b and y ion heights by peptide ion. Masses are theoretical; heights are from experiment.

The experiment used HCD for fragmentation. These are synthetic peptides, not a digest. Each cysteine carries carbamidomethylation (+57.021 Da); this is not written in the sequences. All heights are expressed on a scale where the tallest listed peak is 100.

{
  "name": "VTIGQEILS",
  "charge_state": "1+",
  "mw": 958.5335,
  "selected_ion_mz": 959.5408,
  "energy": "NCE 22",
  "peaks": [[461.261,2.0,"y4+"],[499.287,13.0,"b5+"],[589.319,4.0,"y5+"],[628.330,53.0,"b6+"],[646.341,10.0,"y6+"],[741.414,100.0,"b7+"],[759.425,19.0,"y7+"],[854.498,79.0,"b8+"],[860.472,2.0,"y8+"]]
}

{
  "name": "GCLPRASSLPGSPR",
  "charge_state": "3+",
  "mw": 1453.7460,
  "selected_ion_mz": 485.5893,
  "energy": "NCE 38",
  "peaks": [[175.119,8.0,"y1+"],[218.059,18.0,"b2+"],[257.143,34.0,"y5++"],[272.172,7.0,"y2+"],[331.143,2.0,"b3+"],[359.204,8.0,"y3+"],[416.225,45.0,"y4+"],[513.278,100.0,"y5+"],[514.286,23.0,"y10++"],[562.812,34.0,"y11++"],[619.354,21.0,"y12++"],[626.362,2.0,"y6+"],[713.394,2.0,"y7+"],[742.366,3.0,"b7+"],[800.426,4.0,"y8+"],[829.398,25.0,"b8+"],[871.463,6.0,"y9+"],[942.483,6.0,"b9+"]]
}

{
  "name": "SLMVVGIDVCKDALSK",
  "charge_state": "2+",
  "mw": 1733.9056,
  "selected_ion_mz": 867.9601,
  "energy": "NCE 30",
  "peaks": [[147.113,6.7,"y1+"],[201.123,45.0,"b2+"],[234.145,28.3,"y2+"],[332.164,100.0,"b3+"],[347.229,8.3,"y3+"],[418.266,11.7,"y4+"],[431.232,66.7,"b4+"],[530.301,11.7,"b5+"],[533.293,6.7,"y5+"],[574.803,3.3,"y10++"],[587.322,10.0,"b6+"],[603.313,18.3,"y11++"],[652.848,28.3,"y12++"],[661.388,6.7,"y6+"],[700.406,3.3,"b7+"],[702.382,20.0,"y13++"],[767.902,21.7,"y14++"],[815.433,3.3,"b8+"],[821.419,18.3,"y7+"],[920.487,16.7,"y8+"],[1035.514,40.0,"y9+"],[1148.598,15.0,"y10+"],[1205.620,96.7,"y11+"],[1304.688,53.3,"y12+"],[1317.654,5.0,"b12+"],[1388.691,3.3,"b13+"],[1403.756,11.7,"y13+"],[1501.775,5.0,"b14+"],[1534.797,5.0,"y14+"]]
}

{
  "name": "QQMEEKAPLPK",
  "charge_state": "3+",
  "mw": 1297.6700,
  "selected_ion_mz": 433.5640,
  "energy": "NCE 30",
  "peaks": [[147.113,15.0,"y1+"],[227.655,19.0,"y4++"],[244.166,100.0,"y2+"],[257.124,4.0,"b2+"],[263.173,3.0,"y5++"],[327.221,5.0,"y6++"],[357.250,8.0,"y3+"],[391.742,5.0,"y7++"],[454.302,37.0,"y4+"],[456.263,5.0,"y8++"],[521.784,18.0,"y9++"],[525.340,20.0,"y5+"],[653.434,7.0,"y6+"],[782.477,7.0,"y7+"],[911.520,3.0,"y8+"]]
}

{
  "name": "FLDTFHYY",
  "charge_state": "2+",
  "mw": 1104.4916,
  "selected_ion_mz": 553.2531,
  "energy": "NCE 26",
  "peaks": [[182.081,6.0,"y1+"],[261.160,27.0,"b2+"],[345.145,3.0,"y2+"],[376.187,6.0,"b3+"],[381.184,1.0,"b6++"],[477.234,1.0,"b4+"],[479.719,2.0,"y7++"],[482.203,8.0,"y3+"],[629.272,5.0,"y4+"],[730.320,12.0,"y5+"],[761.362,3.0,"b6+"],[845.346,100.0,"y6+"],[958.430,21.0,"y7+"]]
}